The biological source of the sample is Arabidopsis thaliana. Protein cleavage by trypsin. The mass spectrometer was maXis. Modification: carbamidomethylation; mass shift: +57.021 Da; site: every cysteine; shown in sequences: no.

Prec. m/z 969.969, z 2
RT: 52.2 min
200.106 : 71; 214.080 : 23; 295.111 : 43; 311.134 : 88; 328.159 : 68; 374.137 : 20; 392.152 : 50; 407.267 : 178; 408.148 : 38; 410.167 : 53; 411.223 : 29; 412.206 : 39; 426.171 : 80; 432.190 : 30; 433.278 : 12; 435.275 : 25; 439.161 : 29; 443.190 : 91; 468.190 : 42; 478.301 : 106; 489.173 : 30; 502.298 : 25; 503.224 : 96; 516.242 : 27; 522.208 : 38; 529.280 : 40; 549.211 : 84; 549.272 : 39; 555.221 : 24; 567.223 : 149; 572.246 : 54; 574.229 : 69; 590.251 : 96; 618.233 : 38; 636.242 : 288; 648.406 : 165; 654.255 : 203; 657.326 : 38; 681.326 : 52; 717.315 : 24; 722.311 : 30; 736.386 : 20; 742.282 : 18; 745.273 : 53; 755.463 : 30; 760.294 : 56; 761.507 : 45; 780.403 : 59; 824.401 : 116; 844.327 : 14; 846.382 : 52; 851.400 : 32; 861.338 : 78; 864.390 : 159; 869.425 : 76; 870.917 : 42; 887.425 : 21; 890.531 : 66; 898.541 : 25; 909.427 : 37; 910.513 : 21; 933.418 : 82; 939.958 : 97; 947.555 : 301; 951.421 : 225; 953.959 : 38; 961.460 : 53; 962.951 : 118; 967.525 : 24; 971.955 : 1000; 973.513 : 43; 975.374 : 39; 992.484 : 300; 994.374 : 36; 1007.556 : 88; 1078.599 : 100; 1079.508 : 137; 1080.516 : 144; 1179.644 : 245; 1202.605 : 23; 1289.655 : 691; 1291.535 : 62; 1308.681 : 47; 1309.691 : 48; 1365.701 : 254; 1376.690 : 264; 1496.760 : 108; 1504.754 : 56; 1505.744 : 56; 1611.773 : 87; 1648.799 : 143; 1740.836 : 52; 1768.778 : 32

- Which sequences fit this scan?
  AQQDMGETMGELGLAFIK
Match probability: 0.99

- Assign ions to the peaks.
  947.555 (y(9)); 1365.701 (y(13)); 1179.644 (y(11)); 407.267 (y(3)); 648.406 (y(6)); 1496.760 (y(14)); 478.301 (y(4)); 1078.599 (y(10)); 443.190 (b(4)); 311.134 (b(3)-NH3); 1611.773 (y(15)); 861.338 (b(8)); 200.106 (b(2)); 574.229 (b(5)); 328.159 (b(3)); 890.531 (y(8)); 1291.535 (b(12)); 760.294 (b(7)); 961.460 (precursor-NH3++); 1309.691 (y(12) iso1); 1308.681 (y(12)); 761.507 (y(7)); 742.282 (b(7)-H2O); 844.327 (b(8)-NH3)

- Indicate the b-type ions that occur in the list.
  b2, b3, b4, b5, b7, b8 and b12.

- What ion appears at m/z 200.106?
  m/z 200.106: b(2), the first 2 residues (AQ), charge 1+.

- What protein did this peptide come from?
  Sorting nexin 2A (SNX2A, Q8L5Z7), residues 380 to 397 (not unique: other genes encoding it, 4).